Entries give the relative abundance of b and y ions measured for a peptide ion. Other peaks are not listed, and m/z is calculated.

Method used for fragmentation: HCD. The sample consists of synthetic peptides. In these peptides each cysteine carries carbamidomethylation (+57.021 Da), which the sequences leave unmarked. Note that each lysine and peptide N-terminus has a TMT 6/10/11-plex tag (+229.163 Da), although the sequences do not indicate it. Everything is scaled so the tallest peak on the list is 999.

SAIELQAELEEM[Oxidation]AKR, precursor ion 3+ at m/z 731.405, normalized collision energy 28
[175.119, 666] (y1)
[302.211, 166] (y3(2+))
[317.202, 500] (b1)
[375.728, 500] (y4(2+))
[388.239, 500] (b2)
[440.250, 666] (y5(2+))
[501.323, 500] (b3)
[561.313, 500] (y7(2+))
[630.366, 999] (b4)
[743.450, 333] (b5)
[750.449, 166] (y4)
[781.924, 333] (y11(2+))
[871.509, 333] (b6)
[1009.548, 333] (b14(2+))
[1071.588, 333] (b8)

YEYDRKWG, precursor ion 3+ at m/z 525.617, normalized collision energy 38
[262.119, 154] (y2)
[388.242, 999] (y4(2+))
[393.234, 230] (b1)
[478.737, 154] (b5(2+))
[522.276, 615] (b2)
[527.288, 500] (y6(2+))
[591.809, 192] (y7(2+))
[619.377, 307] (y3)
[685.339, 154] (b3)
[800.366, 423] (b4)
[956.468, 38] (b5)

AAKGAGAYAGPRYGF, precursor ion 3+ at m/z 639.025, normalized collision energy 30
[166.086, 182] (y1)
[223.108, 252] (y2)
[301.207, 403] (b1)
[365.255, 494] (b3(2+))
[372.244, 161] (b2)
[386.171, 141] (y3)
[393.766, 272] (b4(2+))
[429.284, 666] (b5(2+))
[457.795, 283] (b6(2+))
[493.313, 858] (b7(2+))
[574.845, 959] (b8(2+))
[610.364, 999] (b9(2+))
[687.401, 91] (b11(2+))
[767.383, 192] (y7)
[772.415, 81] (y13(2+))
[807.933, 232] (y14(2+))
[930.447, 101] (y8)
[1001.484, 40] (y9)
[1058.505, 111] (y10)

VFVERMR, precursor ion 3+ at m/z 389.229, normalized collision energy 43
[175.119, 999] (y1)
[231.634, 50] (y3(2+))
[306.159, 190] (y2)
[329.239, 769] (b1)
[419.224, 40] (y6(2+))
[462.261, 20] (y3)
[476.307, 310] (b2)
[575.375, 40] (b3)
[690.372, 30] (y5)
[704.418, 30] (b4)

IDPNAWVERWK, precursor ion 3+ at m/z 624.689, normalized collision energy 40
[343.254, 190] (b1)
[359.732, 130] (y3(2+))
[376.276, 260] (y1)
[424.253, 20] (y4(2+))
[458.281, 939] (b2)
[473.787, 20] (y5(2+))
[555.334, 60] (b3)
[562.355, 280] (y2)
[566.827, 30] (y6(2+))
[602.345, 40] (y7(2+))
[655.856, 50] (b9(2+))
[659.367, 30] (y8(2+))
[669.377, 180] (b4)
[707.893, 999] (y9(2+))
[718.456, 40] (y3)
[740.414, 310] (b5)
[765.407, 70] (y10(2+))
[847.499, 30] (y4)
[926.493, 80] (b6)
[946.567, 40] (y5)
[1025.562, 30] (b7)
[1132.646, 40] (y6)
[1154.604, 20] (b8)
[1203.684, 30] (y7)
[1317.727, 20] (y8)
[1414.779, 40] (y9)

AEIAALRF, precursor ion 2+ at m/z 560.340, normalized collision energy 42
[166.086, 90] (y1)
[301.207, 230] (b1)
[322.187, 100] (y2)
[430.250, 589] (b2)
[435.271, 40] (y3)
[477.800, 130] (b7(2+))
[506.309, 60] (y4)
[543.334, 599] (b3)
[577.346, 120] (y5)
[614.371, 999] (b4)
[685.408, 999] (b5)
[690.430, 220] (y6)
[798.492, 170] (b6)
[819.472, 150] (y7)

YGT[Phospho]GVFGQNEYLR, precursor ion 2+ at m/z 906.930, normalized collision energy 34
[175.119, 819] (y1)
[288.203, 120] (y2)
[393.234, 739] (b1)
[450.255, 430] (b2)
[451.266, 569] (y3)
[563.288, 20] (y9(2+))
[580.309, 100] (y4)
[631.269, 70] (b3)
[694.352, 130] (y5)
[787.359, 220] (b5)
[822.410, 90] (y6)
[879.432, 400] (y7)
[934.427, 90] (b6)
[991.449, 30] (b7)
[1026.500, 509] (y8)
[1119.507, 30] (b8)
[1125.569, 100] (y9)
[1182.590, 999] (y10)

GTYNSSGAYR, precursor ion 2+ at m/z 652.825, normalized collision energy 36
[175.119, 749] (y1)
[287.192, 180] (b1)
[338.182, 90] (y2)
[388.239, 110] (b2)
[466.241, 140] (y4)
[551.303, 190] (b3)
[553.273, 140] (y5)
[640.305, 170] (y6)
[665.346, 420] (b4)
[752.378, 210] (b5)
[754.348, 200] (y7)
[839.410, 270] (b6)
[896.431, 719] (b7)
[917.411, 190] (y8)
[967.468, 999] (b8)
[1018.459, 210] (y9)
[1130.532, 509] (b9)

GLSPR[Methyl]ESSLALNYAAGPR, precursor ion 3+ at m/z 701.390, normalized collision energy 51
[165.100, 200] (y3(2+))
[175.119, 220] (y1)
[236.137, 20] (y5(2+))
[272.172, 130] (y2)
[287.192, 430] (b1)
[329.193, 120] (y3)
[377.742, 20] (b5(2+))
[400.230, 70] (y4)
[400.276, 629] (b2)
[442.264, 20] (b6(2+))
[471.267, 80] (y5)
[485.780, 20] (b7(2+))
[487.308, 999] (b3)
[523.293, 30] (y10(2+))
[529.296, 120] (b8(2+))
[585.838, 200] (b9(2+))
[621.356, 250] (b10(2+))
[634.331, 80] (y6)
[677.898, 60] (b11(2+))
[734.920, 80] (b12(2+))
[748.374, 80] (y7)
[861.458, 50] (y8)
[932.495, 70] (y9)
[1045.579, 40] (y10)
[1057.584, 20] (b8)
[1132.611, 30] (y11)
[1170.668, 30] (b9)
[1219.643, 50] (y12)
[1348.686, 30] (y13)

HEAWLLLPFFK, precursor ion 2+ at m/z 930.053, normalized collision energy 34
[367.229, 170] (b1)
[376.276, 260] (y1)
[496.272, 170] (b2)
[523.344, 120] (y2)
[567.309, 180] (b3)
[753.388, 300] (b4)
[767.465, 999] (y4)
[866.472, 290] (b5)
[880.549, 250] (y5)
[979.556, 380] (b6)
[993.633, 180] (y6)
[1092.640, 330] (b7)
[1292.797, 120] (y8)

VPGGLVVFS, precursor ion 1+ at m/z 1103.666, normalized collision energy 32
[253.118, 30] (y2)
[329.239, 999] (b1)
[426.291, 40] (b2)
[483.313, 70] (b3)
[540.334, 160] (b4)
[653.418, 500] (b5)
[752.487, 709] (b6)
[775.435, 490] (y8)
[851.555, 539] (b7)
[998.624, 200] (b8)

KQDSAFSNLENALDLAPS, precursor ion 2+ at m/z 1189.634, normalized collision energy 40
[203.103, 999] (y2)
[274.140, 83] (y3)
[587.428, 361] (b1)
[715.487, 111] (b2)
[725.409, 832] (b9(2+))
[789.930, 943] (b10(2+))
[830.514, 610] (b3)
[846.951, 721] (b11(2+))
[882.470, 277] (b12(2+))
[917.546, 166] (b4)
[988.583, 250] (b5)
[996.526, 111] (b14(2+))
[1135.651, 194] (b6)
[1222.683, 83] (b7)
[1336.726, 194] (b8)
[1449.810, 28] (b9)

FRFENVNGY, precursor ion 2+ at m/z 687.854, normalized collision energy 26
[182.081, 110] (y1)
[239.103, 190] (y2)
[353.146, 120] (y3)
[377.239, 30] (b1)
[405.229, 110] (b4(2+))
[462.250, 240] (b5(2+))
[511.785, 200] (b6(2+))
[533.340, 70] (b2)
[568.806, 999] (b7(2+))
[597.317, 629] (b8(2+))
[680.408, 40] (b3)
[809.451, 90] (b4)
[923.494, 170] (b5)
[1022.562, 290] (b6)
[1136.605, 150] (b7)
[1193.626, 80] (b8)

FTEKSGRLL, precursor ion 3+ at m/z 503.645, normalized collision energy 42
[132.102, 371] (y1)
[245.186, 271] (y2)
[377.239, 628] (b1)
[401.287, 86] (y3)
[451.803, 400] (y6(2+))
[458.309, 185] (y4)
[478.286, 371] (b2)
[482.797, 999] (b4(2+))
[516.324, 157] (y7(2+))
[526.313, 500] (b5(2+))
[545.341, 385] (y5)
[554.824, 999] (b6(2+))
[566.848, 614] (y8(2+))
[607.329, 485] (b3)
[902.598, 57] (y6)
[1031.641, 43] (y7)
[1108.640, 57] (b6)
[1132.689, 86] (y8)